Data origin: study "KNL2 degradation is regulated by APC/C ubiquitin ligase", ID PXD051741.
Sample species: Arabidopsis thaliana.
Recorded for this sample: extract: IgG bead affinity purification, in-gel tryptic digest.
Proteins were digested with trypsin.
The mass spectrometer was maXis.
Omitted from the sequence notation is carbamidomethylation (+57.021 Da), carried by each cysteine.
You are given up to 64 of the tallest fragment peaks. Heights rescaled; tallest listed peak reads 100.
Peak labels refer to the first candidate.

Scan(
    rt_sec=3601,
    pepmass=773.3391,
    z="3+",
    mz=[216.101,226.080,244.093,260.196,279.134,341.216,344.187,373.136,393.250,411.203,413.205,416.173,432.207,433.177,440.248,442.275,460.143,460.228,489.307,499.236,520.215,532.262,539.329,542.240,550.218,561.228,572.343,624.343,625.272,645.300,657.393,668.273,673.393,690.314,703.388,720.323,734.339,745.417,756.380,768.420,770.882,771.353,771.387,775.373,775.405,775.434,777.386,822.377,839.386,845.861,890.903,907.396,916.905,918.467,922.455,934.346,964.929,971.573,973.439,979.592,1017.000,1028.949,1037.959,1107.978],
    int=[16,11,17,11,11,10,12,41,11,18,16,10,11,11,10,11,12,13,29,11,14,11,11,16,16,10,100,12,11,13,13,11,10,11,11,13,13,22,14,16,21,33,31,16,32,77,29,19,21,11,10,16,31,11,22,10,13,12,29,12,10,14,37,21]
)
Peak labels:
  845.86 y13^2+
  916.91 y15^2+
  973.44 y16^2+
  1037.96 y17^2+
  244.09 b2
  373.14 b3
  890.90 b15^2+
  1028.95 b17^2+
  964.93 y16-NH3^2+
  226.08 b2-H2O
  216.10 a2
Leading candidate: NEELAANYLLDHMHEFEDQ
Confidence: 90%
PTMs: none
Formula: C100H144N26O36S
Calculated mass: 2316.9957 Da
Error: -0.1 ppm
Matched intensity: 20%
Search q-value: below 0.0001
Precursor neutral mass: 2316.995 Da
Order not fixed by the main ion series: N1-E2, N7-E15, F16-E17, D18-Q19